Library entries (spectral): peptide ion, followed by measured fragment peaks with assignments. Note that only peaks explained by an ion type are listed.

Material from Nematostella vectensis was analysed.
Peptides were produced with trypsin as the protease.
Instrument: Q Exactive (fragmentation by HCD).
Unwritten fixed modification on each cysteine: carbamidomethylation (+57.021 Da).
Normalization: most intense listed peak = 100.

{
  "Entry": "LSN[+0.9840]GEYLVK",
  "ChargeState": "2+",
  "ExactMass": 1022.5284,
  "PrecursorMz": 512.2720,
  "peak_list": {"72.082": [3, "immonium V"],"84.081": [3, "immonium K-NH3"],"86.097": [100, "immonium L/I"],"129.102": [4, "y1-H2O"],"130.087": [2, "y1-NH3"],"136.076": [6, "immonium Y"],"147.113": [7, "y1"],"173.129": [25, "a2"],"201.123": [14, "b2"],"246.181": [4, "y2"],"302.099": [1, "N[+0.9840]GE internal"],"350.135": [1, "GEY internal"],"359.265": [3, "y3"],"412.212": [1, "y7 2+"],"455.730": [1, "y8 2+"],"465.163": [2, "N[+0.9840]GEY internal"],"522.330": [3, "y4"],"647.263": [2, "b6-H2O"],"708.395": [4, "y6"],"823.418": [15, "y7"],"892.446": [2, "y8-H2O"],"910.451": [16, "y8"]}
}
Match probability: 99%

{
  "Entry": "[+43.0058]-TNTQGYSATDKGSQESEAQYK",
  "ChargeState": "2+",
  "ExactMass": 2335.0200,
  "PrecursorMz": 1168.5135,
  "peak_list": {"216.098": [7, "NT internal"],"241.092": [16, "b2-H2O"],"259.105": [6, "b2"],"310.177": [47, "y2"],"342.140": [24, "b3-H2O"],"360.152": [42, "b3"],"420.225": [7, "y3-H2O"],"421.208": [7, "y3-NH3"],"438.235": [17, "y3"],"470.201": [7, "b4-H2O"],"509.270": [42, "y4"],"528.206": [18, "b5-NH3"],"545.230": [61, "b5"],"638.313": [16, "y5"],"708.291": [9, "b6"],"725.348": [33, "y6"],"806.342": [6, "b15 2+"],"854.384": [16, "y7"],"896.400": [9, "y16 2+"],"924.909": [23, "y17 2+"],"980.433": [7, "y18-NH3 2+"],"982.446": [8, "y8"],"988.947": [7, "y18 2+"],"1039.465": [17, "y19 2+"],"1096.497": [16, "y20 2+"],"1126.500": [44, "y10"],"1159.521": [20, "precursor-H2O 2+"],"1160.004": [100, "precursor-NH3 2+"],"1254.589": [37, "y11"],"1369.612": [9, "y12"],"1470.661": [34, "y13"],"1541.708": [22, "y14"],"1628.745": [42, "y15"],"1791.815": [6, "y16"],"1848.812": [20, "y17"]}
}
Match probability: 90%